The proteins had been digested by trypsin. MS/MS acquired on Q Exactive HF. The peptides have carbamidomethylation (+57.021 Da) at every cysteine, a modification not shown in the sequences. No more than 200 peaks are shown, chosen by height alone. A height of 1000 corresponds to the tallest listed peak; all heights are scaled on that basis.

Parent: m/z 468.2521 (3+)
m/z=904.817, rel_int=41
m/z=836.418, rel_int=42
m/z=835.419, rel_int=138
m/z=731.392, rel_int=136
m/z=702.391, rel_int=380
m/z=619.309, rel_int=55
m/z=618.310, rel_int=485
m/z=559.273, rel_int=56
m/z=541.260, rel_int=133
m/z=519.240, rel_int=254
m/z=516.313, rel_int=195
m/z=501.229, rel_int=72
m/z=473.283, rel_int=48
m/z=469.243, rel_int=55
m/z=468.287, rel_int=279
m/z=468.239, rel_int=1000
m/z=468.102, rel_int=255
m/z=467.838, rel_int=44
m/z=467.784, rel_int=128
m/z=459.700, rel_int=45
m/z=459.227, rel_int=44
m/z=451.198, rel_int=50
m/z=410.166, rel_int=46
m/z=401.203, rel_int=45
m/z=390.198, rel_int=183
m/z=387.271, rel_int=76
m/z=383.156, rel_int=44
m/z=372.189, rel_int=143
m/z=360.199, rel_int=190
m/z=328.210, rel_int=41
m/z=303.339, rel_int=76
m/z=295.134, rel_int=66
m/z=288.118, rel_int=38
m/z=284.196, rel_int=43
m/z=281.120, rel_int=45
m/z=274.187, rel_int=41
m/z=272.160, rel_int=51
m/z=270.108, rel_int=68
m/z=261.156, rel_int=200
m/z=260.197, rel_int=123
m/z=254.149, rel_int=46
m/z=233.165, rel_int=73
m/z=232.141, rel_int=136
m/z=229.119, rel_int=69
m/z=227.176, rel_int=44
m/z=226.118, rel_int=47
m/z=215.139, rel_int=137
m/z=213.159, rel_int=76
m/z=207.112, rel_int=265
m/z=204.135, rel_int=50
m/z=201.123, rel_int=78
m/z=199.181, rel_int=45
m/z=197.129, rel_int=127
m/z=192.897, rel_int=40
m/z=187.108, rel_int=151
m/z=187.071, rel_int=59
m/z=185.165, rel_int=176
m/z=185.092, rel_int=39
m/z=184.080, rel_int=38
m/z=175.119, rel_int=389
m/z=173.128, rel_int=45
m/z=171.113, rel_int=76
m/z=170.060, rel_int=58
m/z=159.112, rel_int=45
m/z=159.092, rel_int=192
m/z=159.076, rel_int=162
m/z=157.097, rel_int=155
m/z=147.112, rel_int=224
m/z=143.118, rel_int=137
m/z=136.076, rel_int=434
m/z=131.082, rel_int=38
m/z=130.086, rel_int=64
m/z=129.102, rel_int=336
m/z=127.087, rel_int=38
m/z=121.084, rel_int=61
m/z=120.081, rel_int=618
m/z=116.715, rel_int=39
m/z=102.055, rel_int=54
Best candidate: ASEISALIVEEGGK - 0.99
Modifications: none
Precursor mass error: -0.5 ppm
Matched intensity: 30%
Bonds covered: 11 of 13
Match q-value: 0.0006
Observed mass: 1401.734 Da
Order not fixed by the main ion series: A1-S2, S5-A6
Assigned peaks: y1 (147.11) | y2 (204.14) | y3 (261.16) | y3 2+ (131.08) | y4 (390.20) | y5 (519.24) | y6 (618.31) | y7 (731.39) | b2 (159.08) | b3 (288.12) | b4 (401.20) | b6 (559.27) | y1-H2O (129.10) | y1-NH3 (130.09) | y2-NH3 (187.11) | y4-H2O (372.19) | y5-H2O (501.23) | b3-H2O (270.11) | b6-H2O (541.26) | internal ISA-H2O (254.15) | internal ISA (272.16) | imm. E (102.06) | y6 isotope (619.31)